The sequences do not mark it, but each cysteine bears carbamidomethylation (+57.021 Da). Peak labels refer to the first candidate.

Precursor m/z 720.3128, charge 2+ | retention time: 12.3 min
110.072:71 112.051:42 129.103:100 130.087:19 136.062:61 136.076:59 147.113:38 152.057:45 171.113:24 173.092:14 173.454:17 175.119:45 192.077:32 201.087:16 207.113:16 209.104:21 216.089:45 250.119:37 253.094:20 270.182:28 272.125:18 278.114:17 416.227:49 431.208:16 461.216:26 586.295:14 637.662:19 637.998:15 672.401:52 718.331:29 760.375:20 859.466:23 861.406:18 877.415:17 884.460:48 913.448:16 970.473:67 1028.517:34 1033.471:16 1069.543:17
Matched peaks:
y1 +R 175.12
y6 760.38
y9 +GTN(deam) 1033.47
b2 +NY 278.11
a2 250.12
immonium H 110.07
immonium Y 136.08
Candidates: {"NYEGTN(deam)HVEGYR": "45%"}

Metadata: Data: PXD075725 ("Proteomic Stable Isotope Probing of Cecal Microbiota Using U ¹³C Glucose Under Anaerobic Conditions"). Sample details: organism: mouse cecal microbiota; treatment: 100% U-13C glucose labelling; medium: deoxygenated M9 medium with 0.3 g/L sodium thioglycolate; setting: anaerobic incubation. The protein sample was treated with trypsin for digestion. Instrument and fragmentation method: Orbitrap Fusion Lumos, HCD.